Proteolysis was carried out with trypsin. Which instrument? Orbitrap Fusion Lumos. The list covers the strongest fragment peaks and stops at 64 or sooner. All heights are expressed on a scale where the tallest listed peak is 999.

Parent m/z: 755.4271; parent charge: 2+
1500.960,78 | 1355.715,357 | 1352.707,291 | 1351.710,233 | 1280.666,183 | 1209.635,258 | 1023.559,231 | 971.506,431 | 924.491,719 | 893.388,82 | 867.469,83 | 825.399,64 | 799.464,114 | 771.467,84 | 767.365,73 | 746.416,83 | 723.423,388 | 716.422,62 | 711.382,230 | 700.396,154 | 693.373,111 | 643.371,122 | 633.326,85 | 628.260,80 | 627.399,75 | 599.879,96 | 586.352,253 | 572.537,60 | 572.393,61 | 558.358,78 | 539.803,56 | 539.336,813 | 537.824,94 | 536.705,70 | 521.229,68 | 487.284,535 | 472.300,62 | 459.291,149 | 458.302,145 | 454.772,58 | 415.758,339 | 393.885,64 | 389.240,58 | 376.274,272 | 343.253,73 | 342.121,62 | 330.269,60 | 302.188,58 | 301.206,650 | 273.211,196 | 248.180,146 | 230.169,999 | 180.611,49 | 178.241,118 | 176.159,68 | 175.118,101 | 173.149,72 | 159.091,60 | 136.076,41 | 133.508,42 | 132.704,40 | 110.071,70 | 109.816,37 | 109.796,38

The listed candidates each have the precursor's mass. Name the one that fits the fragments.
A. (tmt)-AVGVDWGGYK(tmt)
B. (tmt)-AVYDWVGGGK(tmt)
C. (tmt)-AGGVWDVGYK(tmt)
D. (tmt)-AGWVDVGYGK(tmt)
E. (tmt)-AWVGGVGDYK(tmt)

E, that is, (tmt)-AWVGGVGDYK(tmt).

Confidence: 0.99
Identified fragments:
136.076	Y immonium
159.091	W immonium
230.169	tag ion
273.211	a1
301.206	b1
376.274	y1
459.291	a2
487.284	b2
539.336	y2
558.358	a3
586.352	b3
643.371	b4
693.373	y4-H2O
700.396	b5
711.382	y4
746.416	parent-H2O++
771.467	a6
799.464	b6
867.469	y6
924.491	y7
971.506	b8
1023.559	y8
1209.635	y9